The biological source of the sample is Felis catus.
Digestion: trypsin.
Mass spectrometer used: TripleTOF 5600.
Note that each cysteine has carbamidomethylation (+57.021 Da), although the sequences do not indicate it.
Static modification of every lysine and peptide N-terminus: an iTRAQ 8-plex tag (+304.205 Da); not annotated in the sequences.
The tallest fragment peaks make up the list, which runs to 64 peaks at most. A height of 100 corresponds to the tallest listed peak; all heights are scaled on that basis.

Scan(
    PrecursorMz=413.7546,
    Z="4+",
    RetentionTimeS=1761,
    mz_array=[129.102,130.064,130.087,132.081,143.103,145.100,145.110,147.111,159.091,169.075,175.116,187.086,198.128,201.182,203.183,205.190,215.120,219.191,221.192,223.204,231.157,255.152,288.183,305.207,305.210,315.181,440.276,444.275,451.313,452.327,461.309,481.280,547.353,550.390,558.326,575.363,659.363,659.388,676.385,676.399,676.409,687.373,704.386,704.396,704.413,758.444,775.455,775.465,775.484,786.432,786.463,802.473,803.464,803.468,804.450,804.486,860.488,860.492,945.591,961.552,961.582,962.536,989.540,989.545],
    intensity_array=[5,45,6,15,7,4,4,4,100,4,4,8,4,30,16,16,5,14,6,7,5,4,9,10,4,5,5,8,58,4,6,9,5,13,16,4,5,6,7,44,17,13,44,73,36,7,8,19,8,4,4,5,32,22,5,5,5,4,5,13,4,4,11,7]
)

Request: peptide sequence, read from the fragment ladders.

From precursor m/z 413.7546 and charge 4+, the neutral mass comes to 1650.989 Da.

b series, read from the N-terminus, starting from a proton (1.007):
b1 461.309: +460.302 = R with the terminal +304.21
b2 575.363: +114.054 = N
b3 704.396: +129.033 = E
b4 803.468: +99.072 = V
b5 989.545: +186.077 = W
From: last b ion; to: whole peptide (MH+ - H2O); difference: 644.44 = unidentified residues

These singly charged ions give only part of the sequence: RNEVW{644.44}.

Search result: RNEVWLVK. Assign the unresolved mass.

LVK[+304.2054] weighs 644.453, for the gap of 644.44.
Peptide mass: 1651.003 Da (calculated).

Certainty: 99%
Identified fragments:
ion	m/z
y1 +K	451.313
y2 +V	550.390
b1 +R	461.309
b1(2+)	231.157
b2 +N	575.363
b2(2+)	288.183
b3 +E	704.396
b4 +V	803.468
b5 +W	989.545
b2-NH3	558.326
b3-NH3	687.373
b4-NH3	786.432
a2	547.353
a3	676.409
a5	961.552
W immonium	159.091
intact tag	305.210